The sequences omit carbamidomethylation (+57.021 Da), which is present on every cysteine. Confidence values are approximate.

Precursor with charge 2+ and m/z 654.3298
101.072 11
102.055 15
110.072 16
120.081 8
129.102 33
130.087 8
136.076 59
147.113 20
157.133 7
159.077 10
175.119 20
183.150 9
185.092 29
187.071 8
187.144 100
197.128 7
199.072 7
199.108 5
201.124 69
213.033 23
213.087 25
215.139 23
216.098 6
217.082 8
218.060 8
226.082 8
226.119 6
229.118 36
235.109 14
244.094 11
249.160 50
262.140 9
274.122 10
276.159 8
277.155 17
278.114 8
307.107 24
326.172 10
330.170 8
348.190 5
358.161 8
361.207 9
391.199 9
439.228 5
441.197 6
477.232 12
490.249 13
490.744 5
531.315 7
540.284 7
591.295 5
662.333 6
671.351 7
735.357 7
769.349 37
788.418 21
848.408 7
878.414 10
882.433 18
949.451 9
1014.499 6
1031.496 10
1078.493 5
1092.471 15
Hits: {"IYNEPTISNKE": 0.95}
Chemical formula: C57H90N14O21
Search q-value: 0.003
Precursor neutral mass: 1306.645 Da
Residues the ladder does not order: I1-Y2, P5-I7, S8-N9, K10-E11
Fragment ions: {"102.06": "Imm-E", "136.08": "Imm-Y", "249.16": "a2", "276.16": "y2", "277.16": "b2", "391.20": "b3", "477.23": "y4", "788.42": "y7", "1014.50": "b9-H2O", "1031.50": "y9"}

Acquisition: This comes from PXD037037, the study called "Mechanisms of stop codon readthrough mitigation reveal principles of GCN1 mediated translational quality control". Species listed for the study: Caenorhabditis elegans and Homo sapiens. Protease used: trypsin. Recorded with HCD fragmentation (instrument: Q Exactive HF).